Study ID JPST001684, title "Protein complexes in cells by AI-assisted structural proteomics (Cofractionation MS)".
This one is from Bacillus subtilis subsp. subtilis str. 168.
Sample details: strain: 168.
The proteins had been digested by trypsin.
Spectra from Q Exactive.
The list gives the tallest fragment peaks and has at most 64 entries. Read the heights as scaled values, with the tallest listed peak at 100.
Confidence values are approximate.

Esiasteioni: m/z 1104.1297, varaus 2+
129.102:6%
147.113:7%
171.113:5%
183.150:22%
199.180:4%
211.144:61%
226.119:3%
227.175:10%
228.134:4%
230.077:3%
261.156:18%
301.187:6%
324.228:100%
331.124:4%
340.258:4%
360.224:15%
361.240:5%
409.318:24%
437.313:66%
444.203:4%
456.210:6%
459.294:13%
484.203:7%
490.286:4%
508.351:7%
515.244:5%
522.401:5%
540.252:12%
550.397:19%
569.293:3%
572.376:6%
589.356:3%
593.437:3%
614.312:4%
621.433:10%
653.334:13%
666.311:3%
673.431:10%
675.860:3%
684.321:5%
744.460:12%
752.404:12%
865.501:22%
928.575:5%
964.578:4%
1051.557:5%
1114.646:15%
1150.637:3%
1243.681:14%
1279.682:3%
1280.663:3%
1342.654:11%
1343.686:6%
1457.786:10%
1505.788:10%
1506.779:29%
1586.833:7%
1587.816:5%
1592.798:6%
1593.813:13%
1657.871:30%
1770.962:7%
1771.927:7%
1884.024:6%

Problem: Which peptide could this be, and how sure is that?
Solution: {"PLLLIAEDVEGEALATLVVNK": 0.95}

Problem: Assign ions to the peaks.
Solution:
129.102	y1-H2O+
147.113	y1+
183.150	a2+
199.180	int. LL-CO
211.144	b2+
227.175	int. LL
261.156	y2+
324.228	b3+
340.258	int. LLL
360.224	y3+
409.318	a4+
437.313	b4+
459.294	y4+
522.401	a5+
550.397	b5+
572.376	y5+
593.437	a6+
621.433	b6+
673.431	y6+
744.460	y7+
865.501	b8+
928.575	y9+
964.578	b9+
1114.646	y11+
1150.637	b11+
1243.681	y12+
1279.682	b12+
1457.786	y14+
1586.833	y15+
1657.871	y16+
1770.962	y17+
1884.024	y18+

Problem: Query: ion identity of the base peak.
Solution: Ion: b3+. m/z: 324.228. Corresponds to the first 3 residues (PLL), charge 1+.

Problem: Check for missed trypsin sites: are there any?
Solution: None were missed.

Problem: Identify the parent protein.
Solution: Chaperonin GroEL (groEL, P28598), residues 244 to 264 (other genes whose proteins hold it: 1).

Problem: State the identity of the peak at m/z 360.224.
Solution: At m/z 360.224: y3+, corresponding to the last 3 residues (VNK), charge 1+.